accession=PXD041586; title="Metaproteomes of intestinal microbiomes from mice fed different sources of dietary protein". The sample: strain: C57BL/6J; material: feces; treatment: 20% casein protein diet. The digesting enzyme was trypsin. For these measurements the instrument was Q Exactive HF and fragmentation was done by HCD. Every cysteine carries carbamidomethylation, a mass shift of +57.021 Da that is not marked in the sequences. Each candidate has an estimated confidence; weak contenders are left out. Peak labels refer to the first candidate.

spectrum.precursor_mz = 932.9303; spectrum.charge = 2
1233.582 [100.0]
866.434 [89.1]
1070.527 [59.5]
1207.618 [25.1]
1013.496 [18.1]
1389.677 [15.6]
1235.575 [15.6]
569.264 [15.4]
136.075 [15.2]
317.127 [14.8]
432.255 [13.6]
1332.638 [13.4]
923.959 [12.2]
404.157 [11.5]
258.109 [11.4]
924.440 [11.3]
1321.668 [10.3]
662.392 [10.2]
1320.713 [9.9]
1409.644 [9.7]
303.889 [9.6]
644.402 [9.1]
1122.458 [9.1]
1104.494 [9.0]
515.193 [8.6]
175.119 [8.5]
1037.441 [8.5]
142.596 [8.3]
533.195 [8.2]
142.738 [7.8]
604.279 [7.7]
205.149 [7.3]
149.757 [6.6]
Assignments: y1 (175.119), y5 (569.264), y8 (866.434), y9 (1013.496), y10 (1070.527), y11 (1233.582), y12 (1332.638), y13 (1389.677), b5 (533.195), b5-18 (515.193), int(CGV) (317.127), Imm-Y (136.075)
Suggested sequence: SLDCGVYGFPSLSYGSR (99%)
Mods: only the fixed ones; Chemical formula: C82H121N21O27S; Intensity explained: 62%; Backbone bonds with an ion: 8 of 16; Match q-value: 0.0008; Residues the ladder does not order: S1-C4, P10-L12, S13-S16